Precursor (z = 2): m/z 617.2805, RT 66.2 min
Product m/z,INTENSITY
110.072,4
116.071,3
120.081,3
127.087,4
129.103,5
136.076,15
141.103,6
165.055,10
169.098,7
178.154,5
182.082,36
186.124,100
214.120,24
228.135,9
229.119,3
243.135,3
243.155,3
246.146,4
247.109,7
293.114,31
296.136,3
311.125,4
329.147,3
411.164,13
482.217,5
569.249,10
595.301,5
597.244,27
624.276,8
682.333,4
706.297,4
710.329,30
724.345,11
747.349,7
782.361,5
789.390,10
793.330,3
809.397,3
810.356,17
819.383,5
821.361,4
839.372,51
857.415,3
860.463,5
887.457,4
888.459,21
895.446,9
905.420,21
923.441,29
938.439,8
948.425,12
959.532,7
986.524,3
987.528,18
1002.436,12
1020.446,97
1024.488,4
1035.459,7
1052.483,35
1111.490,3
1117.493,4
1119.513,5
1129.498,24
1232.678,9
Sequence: NVDGTHWLEY, 99%
Precursor error: +0.2 ppm; Explained intensity: 59%; Cleavages seen: 8 of 9; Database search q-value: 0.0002; Protein: Phosphatidylinositol-3-phosphate phosphatase MTMR1 (MTMR1, Q13613); Protein positions: 403-412; Precursor neutral mass: 1232.546 Da
Peak labels:
- y1 +Y, 182.08
- y2 +E, 311.13
- y5 +HWL, 747.35
- y7 +GT, 905.42
- y8 +D, 1020.45
- y9 +V, 1119.51
- b2 +NV, 214.12
- b3 +D, 329.15
- b6 +GTH, 624.28
- b7 +W, 810.36
- b8 +L, 923.44
- b9 +E, 1052.48
- y2-H2O, 293.11
- y8-H2O, 1002.44
- b7-NH3, 793.33
- b9-NH3, 1035.46
- a2, 186.12
- a7, 782.36
- a8, 895.45
- a9, 1024.49
- int. LE, 243.14
- int. GTH, 296.14
- int. DGTH, 411.16
- int. GTHW, 482.22
- immonium H, 110.07
- immonium Y, 136.08

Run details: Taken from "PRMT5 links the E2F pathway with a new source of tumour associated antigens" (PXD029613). organism=Homo sapiens. The sample: strain: HCT116; material: colon cancer cells. Enzyme field: none; sample not digested. MS instrument: Orbitrap Fusion Lumos.